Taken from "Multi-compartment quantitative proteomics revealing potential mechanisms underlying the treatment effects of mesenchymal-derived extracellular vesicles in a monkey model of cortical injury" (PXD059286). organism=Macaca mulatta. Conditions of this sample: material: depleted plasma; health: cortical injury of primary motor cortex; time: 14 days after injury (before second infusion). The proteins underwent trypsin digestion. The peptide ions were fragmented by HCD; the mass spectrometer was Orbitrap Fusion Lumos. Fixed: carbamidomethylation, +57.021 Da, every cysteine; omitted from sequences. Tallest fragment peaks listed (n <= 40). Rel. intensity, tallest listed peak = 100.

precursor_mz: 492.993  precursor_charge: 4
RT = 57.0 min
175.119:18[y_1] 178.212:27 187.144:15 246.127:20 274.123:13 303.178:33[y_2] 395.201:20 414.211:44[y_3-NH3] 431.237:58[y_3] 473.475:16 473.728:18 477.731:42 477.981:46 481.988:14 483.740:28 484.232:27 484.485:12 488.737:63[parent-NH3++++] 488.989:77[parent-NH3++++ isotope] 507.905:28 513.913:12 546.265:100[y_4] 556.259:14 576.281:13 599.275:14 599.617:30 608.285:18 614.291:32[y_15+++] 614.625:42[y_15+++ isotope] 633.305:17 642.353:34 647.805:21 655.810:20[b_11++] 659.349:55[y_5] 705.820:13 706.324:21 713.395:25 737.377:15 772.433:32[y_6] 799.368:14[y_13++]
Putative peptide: KDKADCVQTLLLDQQR + a calcium ion in place of two protons (+37.947 Da) (site open)
Assignment confidence: 0.90
Neutral mass: 1967.943 Da